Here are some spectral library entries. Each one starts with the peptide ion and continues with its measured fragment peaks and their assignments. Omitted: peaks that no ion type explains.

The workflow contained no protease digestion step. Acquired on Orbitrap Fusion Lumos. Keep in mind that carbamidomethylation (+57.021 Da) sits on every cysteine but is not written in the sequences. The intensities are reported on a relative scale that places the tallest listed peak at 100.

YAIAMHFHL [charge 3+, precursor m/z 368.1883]
110.071 15 imm(H)
120.080 5 imm(F)
132.101 4 y1
136.075 100 imm(Y)
157.133 40 internal AI-CO
185.128 12 internal AI
207.112 8 a2
251.148 3 y2-H2O
257.139 6 internal HF-CO
269.106 4 internal MH
269.159 16 y2
277.146 4 y4++
285.133 13 internal HF
340.143 17 internal AMH
342.667 5 y5++
378.184 4 y6++
416.228 10 y3
487.210 10 internal AMHF
553.289 4 y4
684.325 6 y5
755.365 18 y6
ID confidence: 0.99

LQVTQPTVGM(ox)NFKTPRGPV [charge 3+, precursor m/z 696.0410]
225.123 5 b2-NH3
230.112 3 internal TQ
242.149 27 b2
311.170 3 internal QVT-H2O
329.182 2 internal QVT
341.217 5 b3
442.265 2 b4
525.312 8 y5
626.359 5 y6
754.453 2 y7
813.920 3 y15-H2O++
901.527 2 y8
1015.563 3 y9
1155.625 5 y11-CH4SO
1219.614 12 y11
1318.693 5 y12
1419.730 5 y13
1452.787 29 y14-CH4SO
1498.763 3 y14-H2O
1499.766 4 y14-NH3
1516.782 100 y14
1627.821 18 y15-NH3
1644.847 7 y15
1681.891 5 y16-CH4SO
1745.899 31 y16
1780.962 7 y17-CH4SO
1827.946 4 y17-NH3
1844.960 31 y17
ID confidence: 0.99

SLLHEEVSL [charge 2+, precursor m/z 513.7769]
110.071 32 imm(H)
132.102 43 y1
173.128 27 a2
199.180 44 internal LL-CO
201.123 13 b2
219.133 62 y2
223.155 18 internal LH-CO
227.175 30 internal LL
251.149 23 internal LH
451.265 21 b4
580.307 30 b5
681.355 13 a6
695.338 9 y6-H2O
709.350 100 b6
780.426 16 a7
790.408 10 b7-H2O
808.418 64 b7
877.438 34 b8-H2O
895.450 36 b8
ID confidence: 0.98

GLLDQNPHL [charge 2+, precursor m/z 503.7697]
110.071 2 imm(H)
143.117 58 a2
171.112 20 b2
201.123 6 internal LD-CO
207.123 2 internal PH-CO
229.117 7 internal LD
235.118 10 internal PH
244.092 3 internal DQ
269.160 16 y2
284.195 3 b3
358.134 2 internal DQN
366.212 48 y3
399.221 2 b4
480.256 8 y4
591.285 16 y5-NH3
608.313 25 y5
705.329 7 y6-H2O
706.314 11 y6-NH3
723.340 100 y6
818.411 3 y7-H2O
819.404 5 y7-NH3
836.423 85 y7
ID confidence: 0.99

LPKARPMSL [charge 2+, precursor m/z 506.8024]
132.101 1 y1
183.149 2 a2
201.123 2 y2-H2O
211.144 2 b2
219.133 1 y2
226.154 4 internal PK
393.219 1 y7-NH3++
603.326 2 y5
674.364 20 y6
802.458 39 y7
881.502 4 b8
899.512 100 y8
ID confidence: 0.99